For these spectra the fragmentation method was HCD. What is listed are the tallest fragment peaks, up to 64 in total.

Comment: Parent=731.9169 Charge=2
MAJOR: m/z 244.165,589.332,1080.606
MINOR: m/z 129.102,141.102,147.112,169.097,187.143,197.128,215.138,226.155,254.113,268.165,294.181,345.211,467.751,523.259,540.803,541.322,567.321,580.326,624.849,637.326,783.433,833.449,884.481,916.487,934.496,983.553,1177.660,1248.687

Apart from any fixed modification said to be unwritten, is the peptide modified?
Modifications to report: none.

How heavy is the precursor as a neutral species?
Evaluating 2 × (m/z − 1.00728) gives 1461.819 Da.

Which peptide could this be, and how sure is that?
ITAPPVTNQPVTPK
Probability: 0.99

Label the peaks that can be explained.
147.112: y1, 244.165: y2, 345.211: y3, 783.433: y7, 884.481: y8, 983.553: y9, 1080.606: y10, 540.803: y10++, 1177.660: y11, 589.332: y11++, 1248.687: y12, 624.849: y12++, 215.138: b2, 129.102: y1-H2O, 226.155: y2-H2O, 580.326: y11-H2O++, 197.128: b2-H2O, 268.165: b3-H2O, 187.143: a2, 141.102: internal AP-CO, 169.097: internal AP, 294.181: internal PPV, 637.326: internal PPVTNQ

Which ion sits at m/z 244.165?
m/z 244.165 corresponds to y2, i.e. the last 2 residues (PK), charge 1+.

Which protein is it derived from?
Transcription initiation factor TFIID subunit 8 (TAF8, Q7Z7C8), residues 119 to 132.

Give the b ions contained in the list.
b2.